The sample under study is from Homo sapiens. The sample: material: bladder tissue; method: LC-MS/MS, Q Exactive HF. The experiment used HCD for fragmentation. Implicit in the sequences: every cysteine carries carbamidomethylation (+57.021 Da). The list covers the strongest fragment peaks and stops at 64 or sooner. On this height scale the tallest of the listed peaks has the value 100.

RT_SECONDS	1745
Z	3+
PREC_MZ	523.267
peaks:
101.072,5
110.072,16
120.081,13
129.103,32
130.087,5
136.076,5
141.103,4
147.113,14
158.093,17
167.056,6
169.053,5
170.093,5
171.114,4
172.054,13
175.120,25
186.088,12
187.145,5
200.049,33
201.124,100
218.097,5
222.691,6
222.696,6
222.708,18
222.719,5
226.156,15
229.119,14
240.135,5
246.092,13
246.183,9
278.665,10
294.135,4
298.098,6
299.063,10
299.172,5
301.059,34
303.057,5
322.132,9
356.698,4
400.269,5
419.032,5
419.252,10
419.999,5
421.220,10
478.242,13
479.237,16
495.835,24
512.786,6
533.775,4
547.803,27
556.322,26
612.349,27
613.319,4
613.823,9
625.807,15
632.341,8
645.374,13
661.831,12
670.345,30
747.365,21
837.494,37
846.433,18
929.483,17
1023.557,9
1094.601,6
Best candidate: DINMAGEPKPDRPK, 99%
Theoretical neutral mass: 1566.7824 Da
Protein: RNA-binding protein Raly (RALY, Q9UKM9)
Taxon: Homo sapiens
Observed mass: 1566.779 Da
Stretches of unproven order: D1-I2, G6-E7, P8-K9, P10-D11, R12-P13
What each peak is: 147.113 = y1, 400.269 = y3, 612.349 = y5, 837.494 = y7, 419.252 = y7++, 1023.557 = y9, 1094.601 = y10, 547.803 = y10++, 613.319 = y11++, 670.345 = y12++, 229.119 = b2, 129.103 = y1-H2O, 130.087 = y1-NH3, 226.156 = y2-H2O, 661.831 = y12-NH3++, 201.124 = a2